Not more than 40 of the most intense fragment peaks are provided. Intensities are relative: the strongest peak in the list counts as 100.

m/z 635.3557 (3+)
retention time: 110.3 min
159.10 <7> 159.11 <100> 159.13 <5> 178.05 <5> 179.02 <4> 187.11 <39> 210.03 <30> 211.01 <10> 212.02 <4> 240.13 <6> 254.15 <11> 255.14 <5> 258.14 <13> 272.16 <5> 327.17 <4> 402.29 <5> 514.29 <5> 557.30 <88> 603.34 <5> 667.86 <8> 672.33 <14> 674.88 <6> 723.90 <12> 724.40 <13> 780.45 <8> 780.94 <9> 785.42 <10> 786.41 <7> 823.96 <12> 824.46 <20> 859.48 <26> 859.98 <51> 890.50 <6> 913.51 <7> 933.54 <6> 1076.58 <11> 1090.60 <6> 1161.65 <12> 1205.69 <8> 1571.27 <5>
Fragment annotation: 557.30: y5, 672.33: y6, 785.42: y7, 913.51: y8, 1076.58: y9, 723.90: y12++, 780.45: y13++, 823.96: y14++, 859.48: y15++, 187.11: b2, 258.14: b3, 255.14: y2-NH3, 240.13: b3-H2O, 327.17: b4-H2O, 159.11: a2, 254.15: internal ASL-H2O, 272.16: internal ASL, 724.40: y12++ 13C, 824.46: y14++ 13C, 859.98: y15++ 13C
Peptide call: SVASLIEKYKLDPSTPR (99%)
Elemental formula: C85H142N22O27; Calculated mass: 1903.0415 Da; Share of listed intensity explained: 75%; Bond coverage: 9 of 16; Order taken from the database: S1-V2, I6-K8, P13-R17

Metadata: Species in the dataset: Leishmania tarentolae and Trypanosoma cruzi cruzi. Proteolysis: trypsin. The experiment used Q Exactive as its mass spectrometer.